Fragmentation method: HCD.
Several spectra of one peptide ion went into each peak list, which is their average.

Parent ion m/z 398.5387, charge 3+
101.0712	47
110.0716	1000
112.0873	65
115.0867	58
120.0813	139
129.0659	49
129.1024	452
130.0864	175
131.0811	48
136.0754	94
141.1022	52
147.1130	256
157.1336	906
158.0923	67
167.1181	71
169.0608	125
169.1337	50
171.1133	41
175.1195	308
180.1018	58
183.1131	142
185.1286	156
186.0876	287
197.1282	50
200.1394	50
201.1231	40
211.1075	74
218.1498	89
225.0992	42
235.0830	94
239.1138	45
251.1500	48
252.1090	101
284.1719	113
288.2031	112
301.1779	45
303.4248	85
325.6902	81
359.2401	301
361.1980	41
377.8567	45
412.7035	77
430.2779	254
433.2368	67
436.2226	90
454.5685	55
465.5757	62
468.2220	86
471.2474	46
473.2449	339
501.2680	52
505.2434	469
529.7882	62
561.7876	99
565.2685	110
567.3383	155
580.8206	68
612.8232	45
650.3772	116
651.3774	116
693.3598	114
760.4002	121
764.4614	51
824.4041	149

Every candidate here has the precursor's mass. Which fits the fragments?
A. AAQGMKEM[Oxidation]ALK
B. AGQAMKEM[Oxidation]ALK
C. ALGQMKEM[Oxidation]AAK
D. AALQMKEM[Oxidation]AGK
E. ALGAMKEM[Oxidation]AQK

Best fit: C
The counts of b and y ions that match are 2 for A, 3 for B, 10 for C, 2 for D and 4 for E.

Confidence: firm
Peak identities:
m/z 157.1336: a2
m/z 505.2434: y9 2+
m/z 129.1024: y1-H2O
m/z 473.2449: y9-CH4SO 2+
m/z 147.1130: y1
m/z 130.0864: y1-NH3
m/z 185.1286: b2
m/z 824.4041: y7
m/z 760.4002: y7-CH4SO
m/z 693.3598: y6
m/z 565.2685: y5
m/z 561.7876: y10 2+
m/z 436.2226: y4
m/z 218.1498: y2
m/z 468.2220: y8-NH3 2+
m/z 412.7035: y7 2+
m/z 167.1181: b2-H2O
m/z 529.7882: y10-CH4SO 2+
m/z 501.2680: y5-CH4SO
m/z 200.1394: y2-H2O
m/z 101.0712: Q immonium
m/z 201.1231: y2-NH3